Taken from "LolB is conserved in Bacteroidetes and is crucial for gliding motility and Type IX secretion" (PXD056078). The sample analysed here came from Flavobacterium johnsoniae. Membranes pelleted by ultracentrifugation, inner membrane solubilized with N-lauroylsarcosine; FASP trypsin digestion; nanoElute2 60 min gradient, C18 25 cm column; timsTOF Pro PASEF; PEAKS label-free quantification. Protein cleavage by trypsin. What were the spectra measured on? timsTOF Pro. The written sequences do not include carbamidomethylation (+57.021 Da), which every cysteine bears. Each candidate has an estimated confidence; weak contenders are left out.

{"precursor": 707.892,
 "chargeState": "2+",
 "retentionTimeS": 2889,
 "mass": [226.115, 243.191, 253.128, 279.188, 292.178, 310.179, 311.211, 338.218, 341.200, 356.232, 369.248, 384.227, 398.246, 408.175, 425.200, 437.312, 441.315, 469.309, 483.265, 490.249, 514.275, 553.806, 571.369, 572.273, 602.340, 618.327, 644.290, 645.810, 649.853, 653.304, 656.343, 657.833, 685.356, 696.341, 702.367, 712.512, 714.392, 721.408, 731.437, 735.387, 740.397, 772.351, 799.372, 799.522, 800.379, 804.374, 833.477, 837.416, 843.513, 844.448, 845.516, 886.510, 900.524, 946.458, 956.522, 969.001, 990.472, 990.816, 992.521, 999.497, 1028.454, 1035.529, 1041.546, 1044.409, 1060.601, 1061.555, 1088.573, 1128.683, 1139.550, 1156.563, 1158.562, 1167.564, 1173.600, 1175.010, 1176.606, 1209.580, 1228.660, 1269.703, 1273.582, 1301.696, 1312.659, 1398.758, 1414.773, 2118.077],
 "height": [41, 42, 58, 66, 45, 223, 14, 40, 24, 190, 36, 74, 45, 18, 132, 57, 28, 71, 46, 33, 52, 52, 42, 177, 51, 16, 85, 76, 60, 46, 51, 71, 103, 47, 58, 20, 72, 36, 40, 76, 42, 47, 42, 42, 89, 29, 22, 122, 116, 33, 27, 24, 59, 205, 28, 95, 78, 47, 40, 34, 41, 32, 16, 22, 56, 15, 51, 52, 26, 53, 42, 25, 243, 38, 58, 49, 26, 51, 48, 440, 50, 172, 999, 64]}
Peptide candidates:
#1 LKNIFNIFDYK (99%)
PTMs: none
Formula: C69H103N15O17
Share of listed intensity explained: 48%
Bond coverage: 8 of 10
From protein: Polyphosphate kinase (ppk, A0A1M5IBI1)
Measured neutral mass: 1413.769 Da
Ions assigned:
ion	m/z
precursor	1414.773
y10	1301.696
y9	1173.600
y2	310.179
y7	946.458
b3	356.232
y4	572.273
y3	425.200
b7	843.513
y5	685.356
b4	469.309
y9-NH3	1156.563
b9-NH3	1088.573
b3-H2O	338.218
y3-NH3	408.175
y8-H2O	1041.546